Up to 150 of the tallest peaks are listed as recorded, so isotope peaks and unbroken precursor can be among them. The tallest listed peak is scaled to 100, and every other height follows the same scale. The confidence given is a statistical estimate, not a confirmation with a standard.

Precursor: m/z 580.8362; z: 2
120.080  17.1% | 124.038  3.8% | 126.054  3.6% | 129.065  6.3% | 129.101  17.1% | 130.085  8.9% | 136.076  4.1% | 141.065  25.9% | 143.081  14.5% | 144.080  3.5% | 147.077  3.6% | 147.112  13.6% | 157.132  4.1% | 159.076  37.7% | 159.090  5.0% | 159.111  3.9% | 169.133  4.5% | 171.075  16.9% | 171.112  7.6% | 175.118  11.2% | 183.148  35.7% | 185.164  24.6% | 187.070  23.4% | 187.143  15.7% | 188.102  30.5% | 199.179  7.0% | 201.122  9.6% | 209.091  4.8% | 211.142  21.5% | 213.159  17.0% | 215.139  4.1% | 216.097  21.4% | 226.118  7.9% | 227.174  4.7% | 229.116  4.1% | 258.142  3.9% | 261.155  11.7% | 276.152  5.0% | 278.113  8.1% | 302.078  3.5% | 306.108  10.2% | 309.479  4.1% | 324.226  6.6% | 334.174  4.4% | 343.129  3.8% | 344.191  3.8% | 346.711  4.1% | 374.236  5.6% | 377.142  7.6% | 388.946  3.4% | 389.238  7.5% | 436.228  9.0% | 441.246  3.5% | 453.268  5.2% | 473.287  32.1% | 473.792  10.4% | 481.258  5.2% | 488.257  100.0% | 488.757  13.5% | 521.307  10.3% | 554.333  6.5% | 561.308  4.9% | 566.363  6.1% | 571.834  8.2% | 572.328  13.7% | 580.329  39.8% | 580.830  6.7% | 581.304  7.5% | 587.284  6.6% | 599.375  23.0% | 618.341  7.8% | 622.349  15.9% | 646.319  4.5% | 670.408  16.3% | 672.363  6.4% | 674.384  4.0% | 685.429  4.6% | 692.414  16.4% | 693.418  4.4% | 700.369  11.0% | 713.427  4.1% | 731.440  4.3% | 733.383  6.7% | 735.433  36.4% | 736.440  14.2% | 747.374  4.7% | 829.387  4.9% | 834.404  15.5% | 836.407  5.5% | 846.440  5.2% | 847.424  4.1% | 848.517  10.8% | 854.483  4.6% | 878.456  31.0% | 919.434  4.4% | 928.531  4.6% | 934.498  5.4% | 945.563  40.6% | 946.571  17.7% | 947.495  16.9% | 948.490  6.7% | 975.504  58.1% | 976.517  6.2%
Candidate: NTPIITFINK, probability 99%
Calculated mass: 1159.6601 Da; Mass error: -1.9 ppm; Matched intensity: 28%; Order taken from the database: N1-T2
Matched peaks: 147.112 [y1], 261.155 [y2], 374.236 [y3], 521.307 [y4], 622.349 [y5], 735.433 [y6], 848.517 [y7], 945.563 [y8], 473.287 [y8(2+)], 216.097 [b2], 129.101 [y1-H2O], 130.085 [y1-NH3], 928.531 [y8-NH3], 188.102 [a2], 571.834 [parent-H2O(2+)], 572.328 [parent-NH3(2+)], 580.830 [parent(2+)], 324.226 [internal-PII], 120.080 [immonium F], 473.792 [y8(2+) 13C], 736.440 [y6 13C], 946.571 [y8 13C]

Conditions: Digestion was done with trypsin. The instrument was Orbitrap Exploris 480, and the fragmentation method was HCD.